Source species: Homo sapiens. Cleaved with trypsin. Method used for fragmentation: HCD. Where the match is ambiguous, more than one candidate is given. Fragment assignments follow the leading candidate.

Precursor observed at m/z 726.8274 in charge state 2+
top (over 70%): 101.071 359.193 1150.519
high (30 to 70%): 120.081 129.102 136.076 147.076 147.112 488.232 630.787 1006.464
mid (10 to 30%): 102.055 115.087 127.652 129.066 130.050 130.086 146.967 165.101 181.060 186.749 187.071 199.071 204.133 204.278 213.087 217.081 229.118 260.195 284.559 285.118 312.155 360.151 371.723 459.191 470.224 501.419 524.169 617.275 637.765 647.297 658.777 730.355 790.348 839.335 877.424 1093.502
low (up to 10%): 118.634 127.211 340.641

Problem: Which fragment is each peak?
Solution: immonium Q at 101.071, y(3) at 359.193, y(10) at 1150.519, a(2) at 147.076, y(1) at 147.112, y(11)-H2O(2+) at 630.787, immonium F at 120.081, y(1)-H2O at 129.102, y(4) at 488.232, y(8) at 1006.464, y(4)-H2O at 470.224, y(6) at 730.355, immonium E at 102.055, y(5) at 617.275, y(7) at 877.424, y(9) at 1093.502, y(1)-NH3 at 130.086, int SE-H2O at 199.071, int PD at 213.087, b(3)-H2O at 285.118, int SE at 217.081, b(4) at 360.151

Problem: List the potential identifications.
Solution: SSQGSEFLEEPDK (prob. 0.99)

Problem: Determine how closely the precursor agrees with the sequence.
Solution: m/z (calc) = 726.8281; error = -0.9 ppm.

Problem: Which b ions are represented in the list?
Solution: b4.

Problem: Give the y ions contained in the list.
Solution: y1, y3, y4, y5, y6, y7, y8, y9 and y10.

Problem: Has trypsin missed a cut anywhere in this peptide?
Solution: Missed sites: 0.